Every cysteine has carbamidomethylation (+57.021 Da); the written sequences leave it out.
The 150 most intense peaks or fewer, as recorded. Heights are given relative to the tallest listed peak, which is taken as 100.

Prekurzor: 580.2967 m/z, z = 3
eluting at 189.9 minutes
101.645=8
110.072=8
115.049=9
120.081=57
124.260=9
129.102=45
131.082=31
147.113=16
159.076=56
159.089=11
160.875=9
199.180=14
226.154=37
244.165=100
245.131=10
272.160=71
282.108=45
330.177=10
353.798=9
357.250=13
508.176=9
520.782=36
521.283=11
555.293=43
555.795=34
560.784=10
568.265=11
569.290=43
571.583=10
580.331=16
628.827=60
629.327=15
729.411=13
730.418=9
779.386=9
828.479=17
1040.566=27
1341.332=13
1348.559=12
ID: TGLLFS[+79.9663]PDVDEKLPK - 99%
Modifications: phosphorylation on S6
Matched intensity: 72%
Backbone bonds with an ion: 8 of 14
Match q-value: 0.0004
Taxon: Homo sapiens
Neutral mass: 1737.868 Da
Fragment assignments: 120.081 [imm(F)]; 129.102 [y1-H2O]; 131.082 [a2]; 147.113 [y1]; 159.076 [b2]; 226.154 [y2-H2O]; 244.165 [y2]; 272.160 [b3]; 357.250 [y3]; 520.782 [y9²⁺]; 521.283 [y9²⁺+i]; 555.293 [y10-H3PO4²⁺]; 555.795 [y10-H3PO4²⁺+i]; 628.827 [y11-H3PO4²⁺]; 629.327 [y11-H3PO4²⁺+i]; 729.411 [y6]; 730.418 [y6+i]; 828.479 [y7]; 1040.566 [y9]

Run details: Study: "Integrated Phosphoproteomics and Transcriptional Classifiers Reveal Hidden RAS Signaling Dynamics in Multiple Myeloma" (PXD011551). Sample source (organism): Homo sapiens. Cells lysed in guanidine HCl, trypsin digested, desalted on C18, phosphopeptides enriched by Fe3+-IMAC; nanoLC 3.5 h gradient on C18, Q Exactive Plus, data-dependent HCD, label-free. Recorded for this sample: health: multiple myeloma; strain: MM.1S; extract: phosphopeptide enrichment (Fe3+-IMAC). The peptides result from digestion with trypsin. MS/MS on Q Exactive Plus, fragmentation by HCD.